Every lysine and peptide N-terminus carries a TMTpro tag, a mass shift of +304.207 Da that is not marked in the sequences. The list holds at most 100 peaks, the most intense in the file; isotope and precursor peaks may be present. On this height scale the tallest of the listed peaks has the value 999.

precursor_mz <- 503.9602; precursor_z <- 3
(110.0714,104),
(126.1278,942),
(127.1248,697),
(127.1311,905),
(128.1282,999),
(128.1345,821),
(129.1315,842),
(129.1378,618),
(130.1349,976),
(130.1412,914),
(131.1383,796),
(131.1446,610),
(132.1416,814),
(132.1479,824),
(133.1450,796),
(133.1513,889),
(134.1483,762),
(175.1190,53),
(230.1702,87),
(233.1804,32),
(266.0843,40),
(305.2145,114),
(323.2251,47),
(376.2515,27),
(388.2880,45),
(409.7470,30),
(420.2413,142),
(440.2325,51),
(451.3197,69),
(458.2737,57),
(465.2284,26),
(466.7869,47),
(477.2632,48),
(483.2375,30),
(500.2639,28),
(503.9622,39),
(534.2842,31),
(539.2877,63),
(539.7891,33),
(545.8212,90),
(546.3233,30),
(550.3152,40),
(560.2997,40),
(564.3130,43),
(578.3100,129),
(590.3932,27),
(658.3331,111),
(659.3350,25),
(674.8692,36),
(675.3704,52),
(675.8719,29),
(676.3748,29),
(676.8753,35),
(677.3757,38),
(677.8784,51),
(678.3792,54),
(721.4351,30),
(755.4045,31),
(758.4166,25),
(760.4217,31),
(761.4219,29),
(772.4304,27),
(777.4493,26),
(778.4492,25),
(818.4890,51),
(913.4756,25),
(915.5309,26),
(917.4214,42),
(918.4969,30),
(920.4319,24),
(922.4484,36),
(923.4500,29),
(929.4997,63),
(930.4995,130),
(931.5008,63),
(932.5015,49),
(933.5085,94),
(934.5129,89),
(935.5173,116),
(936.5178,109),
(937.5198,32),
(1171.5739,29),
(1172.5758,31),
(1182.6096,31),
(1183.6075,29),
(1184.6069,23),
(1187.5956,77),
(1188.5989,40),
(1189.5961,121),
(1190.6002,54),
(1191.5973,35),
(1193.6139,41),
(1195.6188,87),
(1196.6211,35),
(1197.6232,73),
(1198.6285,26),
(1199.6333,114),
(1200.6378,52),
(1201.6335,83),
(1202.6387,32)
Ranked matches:
  N(deam)GTPPMRK, probability 0.99
Elemental formula: C53[13C]14H114N14[15N]4O18S
Monoisotopic mass: 1508.8630 Da
Explained intensity: 82%
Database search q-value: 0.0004
Precursor neutral mass: 1508.859 Da
Residues the ladder does not order: P4-R7
Fragment matches:
126.1278 → reporter ion
127.1248 → reporter ion
127.1311 → reporter ion
128.1282 → reporter ion
128.1345 → reporter ion
129.1315 → reporter ion
129.1378 → reporter ion
130.1349 → reporter ion
130.1412 → reporter ion
131.1383 → reporter ion
131.1446 → reporter ion
132.1416 → reporter ion
132.1479 → reporter ion
133.1450 → reporter ion
133.1513 → reporter ion
134.1483 → reporter ion
305.2145 → tag ion
409.7470 → y4-NH3(2+)
420.2413 → b1
451.3197 → y1
458.2737 → y5-NH3(2+)
466.7869 → y5(2+)
477.2632 → b2
503.9622 → precursor(3+)
545.8212 → y7(2+)
546.3233 → y7(2+) isotope
550.3152 → a3
560.2997 → b3-H2O
578.3100 → b3
590.3932 → y2-NH3
658.3331 → b4-NH3
659.3350 → b4-NH3 isotope
721.4351 → y3-NH3
818.4890 → y4-NH3

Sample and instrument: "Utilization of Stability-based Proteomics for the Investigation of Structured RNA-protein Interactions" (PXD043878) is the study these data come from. The sample was obtained from Homo sapiens. Sample details: strain: LNCaP; material: nuclear lysate. enzyme=trypsin. The fragmentation method was HCD, and the measurements were made on Orbitrap Exploris 480.